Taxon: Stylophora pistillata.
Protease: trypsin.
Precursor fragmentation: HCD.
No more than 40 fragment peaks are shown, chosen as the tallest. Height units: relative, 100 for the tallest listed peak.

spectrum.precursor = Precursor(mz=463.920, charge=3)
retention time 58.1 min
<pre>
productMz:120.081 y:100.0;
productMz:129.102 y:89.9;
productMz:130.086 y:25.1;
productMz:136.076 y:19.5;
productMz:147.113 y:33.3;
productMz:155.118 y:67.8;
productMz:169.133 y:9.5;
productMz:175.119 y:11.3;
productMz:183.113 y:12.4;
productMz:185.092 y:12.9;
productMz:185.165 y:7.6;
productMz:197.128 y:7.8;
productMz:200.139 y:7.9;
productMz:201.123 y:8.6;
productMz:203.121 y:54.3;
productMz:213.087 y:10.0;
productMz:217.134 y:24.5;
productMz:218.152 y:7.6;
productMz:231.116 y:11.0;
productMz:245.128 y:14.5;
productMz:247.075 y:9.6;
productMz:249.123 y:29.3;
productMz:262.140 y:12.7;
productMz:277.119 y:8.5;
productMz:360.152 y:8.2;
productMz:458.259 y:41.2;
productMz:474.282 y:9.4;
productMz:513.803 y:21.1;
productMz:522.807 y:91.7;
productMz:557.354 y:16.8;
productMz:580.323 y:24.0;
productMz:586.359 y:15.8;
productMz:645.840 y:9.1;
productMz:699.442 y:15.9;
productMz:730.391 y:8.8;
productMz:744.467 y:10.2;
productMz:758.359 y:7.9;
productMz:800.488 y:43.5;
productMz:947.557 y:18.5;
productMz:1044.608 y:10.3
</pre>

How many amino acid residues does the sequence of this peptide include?
Length: 12 residues.

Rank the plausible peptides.
VMDPFTLKPVDK
Posterior probability: 99%
Close rivals: n/a

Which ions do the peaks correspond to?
{"120.081": "imm F", "129.102": "y1-H2O", "130.086": "y1-NH3", "147.113": "y1", "169.133": "PV-CO internal", "185.092": "DP-CO internal", "197.128": "PV internal", "203.121": "a2", "213.087": "DP internal", "217.134": "PF-CO internal", "231.116": "b2", "245.128": "PF internal", "247.075": "MD internal", "249.123": "FT internal", "262.140": "y2", "458.259": "y4", "474.282": "y8 2+", "513.803": "y9-H2O 2+", "522.807": "y9 2+", "580.323": "y10 2+", "586.359": "y5", "645.840": "y11 2+", "699.442": "y6", "800.488": "y7", "947.557": "y8", "1044.608": "y9"}

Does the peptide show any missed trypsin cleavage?
Missed sites: 0.

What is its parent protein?
Transketolase (TKT, A0A2B4S9C0), residues 535 to 546.

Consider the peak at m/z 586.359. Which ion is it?
Ion y5 is the peak at m/z 586.359: the last 5 residues (KPVDK), charge 1+.

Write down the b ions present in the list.
b2.